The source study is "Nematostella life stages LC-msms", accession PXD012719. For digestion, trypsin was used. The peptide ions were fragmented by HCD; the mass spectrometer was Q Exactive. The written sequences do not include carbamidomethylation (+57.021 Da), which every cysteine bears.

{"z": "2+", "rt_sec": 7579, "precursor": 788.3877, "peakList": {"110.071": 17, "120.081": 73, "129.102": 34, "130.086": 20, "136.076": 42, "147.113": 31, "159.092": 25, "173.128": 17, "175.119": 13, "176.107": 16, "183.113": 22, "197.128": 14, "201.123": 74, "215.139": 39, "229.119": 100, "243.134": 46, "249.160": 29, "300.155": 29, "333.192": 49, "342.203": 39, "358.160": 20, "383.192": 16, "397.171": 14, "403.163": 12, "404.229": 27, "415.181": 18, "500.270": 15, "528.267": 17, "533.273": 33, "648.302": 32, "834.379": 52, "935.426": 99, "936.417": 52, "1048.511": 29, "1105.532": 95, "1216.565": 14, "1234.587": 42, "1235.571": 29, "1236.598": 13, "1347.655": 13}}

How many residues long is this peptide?
Residue count: 13.

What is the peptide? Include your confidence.
LDLEGLTWDEAWK
Confidence: almost certain

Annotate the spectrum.
129.102: y1-H2O, 130.086: y1-NH3, 147.113: y1, 159.092: immonium W, 197.128: int LT-H2O, 201.123: a2, 215.139: int LT, 229.119: b2, 243.134: int LE, 300.155: int LEG, 333.192: y2, 342.203: b3, 358.160: int DLE, 403.163: int TWD, 404.229: y3, 415.181: int DLEG, 500.270: a5, 528.267: b5, 533.273: y4, 648.302: y5, 834.379: y6, 935.426: y7, 1048.511: y8, 1105.532: y9, 1216.565: y10-H2O, 1347.655: y11

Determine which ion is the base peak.
Peak m/z 229.119 -> b2: the first 2 residues (LD), charge 1+.